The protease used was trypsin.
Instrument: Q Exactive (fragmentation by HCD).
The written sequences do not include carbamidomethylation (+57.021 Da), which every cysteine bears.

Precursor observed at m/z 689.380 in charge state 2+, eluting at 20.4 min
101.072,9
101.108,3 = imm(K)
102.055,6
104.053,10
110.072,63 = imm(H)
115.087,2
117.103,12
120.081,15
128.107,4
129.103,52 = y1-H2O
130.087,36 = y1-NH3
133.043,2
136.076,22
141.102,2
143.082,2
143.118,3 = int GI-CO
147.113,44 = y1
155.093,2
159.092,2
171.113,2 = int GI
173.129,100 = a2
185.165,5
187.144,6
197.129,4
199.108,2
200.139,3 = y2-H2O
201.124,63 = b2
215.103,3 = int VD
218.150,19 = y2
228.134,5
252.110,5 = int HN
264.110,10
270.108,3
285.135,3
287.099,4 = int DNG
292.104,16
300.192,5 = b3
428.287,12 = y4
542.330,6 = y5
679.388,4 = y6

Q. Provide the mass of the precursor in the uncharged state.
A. 1376.745 Da, obtained as 2 × (m/z − 1.00728).

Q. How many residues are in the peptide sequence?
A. Number of residues: 13.

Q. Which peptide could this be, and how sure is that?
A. SLVDNGIHNPLAK (confidence 0.99)

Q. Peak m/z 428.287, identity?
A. For m/z 428.287, the assignment is y4: the last 4 residues (PLAK), charge 1+.

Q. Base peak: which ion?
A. The ion a2 gives the peak at m/z 173.129; it corresponds to the first 2 residues (SL), charge 1+, minus CO.

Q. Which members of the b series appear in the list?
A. b2 and b3.

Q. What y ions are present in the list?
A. y1, y2, y4, y5 and y6.